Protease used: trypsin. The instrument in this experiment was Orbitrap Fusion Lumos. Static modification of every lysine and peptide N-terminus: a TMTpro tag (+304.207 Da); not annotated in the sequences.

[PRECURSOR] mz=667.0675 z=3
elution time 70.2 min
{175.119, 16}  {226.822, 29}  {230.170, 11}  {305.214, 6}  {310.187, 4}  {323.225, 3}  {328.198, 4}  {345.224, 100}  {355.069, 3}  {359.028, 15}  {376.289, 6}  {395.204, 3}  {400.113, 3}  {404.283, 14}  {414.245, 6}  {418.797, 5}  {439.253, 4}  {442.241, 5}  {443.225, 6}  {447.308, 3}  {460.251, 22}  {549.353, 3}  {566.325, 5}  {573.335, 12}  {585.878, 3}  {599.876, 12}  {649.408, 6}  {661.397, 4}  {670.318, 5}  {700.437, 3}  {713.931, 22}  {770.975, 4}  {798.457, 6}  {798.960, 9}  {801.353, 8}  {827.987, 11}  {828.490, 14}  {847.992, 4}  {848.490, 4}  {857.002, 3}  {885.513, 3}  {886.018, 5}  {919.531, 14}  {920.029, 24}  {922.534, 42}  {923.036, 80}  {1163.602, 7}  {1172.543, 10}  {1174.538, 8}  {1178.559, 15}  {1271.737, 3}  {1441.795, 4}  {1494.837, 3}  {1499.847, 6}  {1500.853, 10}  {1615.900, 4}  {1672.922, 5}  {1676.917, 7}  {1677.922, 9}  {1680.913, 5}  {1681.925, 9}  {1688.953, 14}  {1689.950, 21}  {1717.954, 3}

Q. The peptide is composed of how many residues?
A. 13 residues in total.

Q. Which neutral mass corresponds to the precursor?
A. The value is 1998.181 Da, the product of (m/z − 1.00728) and 3.

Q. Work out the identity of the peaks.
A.
mz,ion
175.119,y1
305.214,tag ion
328.198,y3-NH3
345.224,y3
376.289,a1
404.283,b1
418.797,b2++
442.241,y4-H2O
443.225,y4-NH3
447.308,b3++
460.251,y4
549.353,b5++
573.335,y5
599.876,b6++
649.408,b7++
713.931,b8++
798.457,y12++
798.960,y12++ M+1
827.987,b10++
828.490,b10++ M+1
1163.602,y11

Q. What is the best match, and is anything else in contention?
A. VKGGFTVELN(deam)GIR (99%)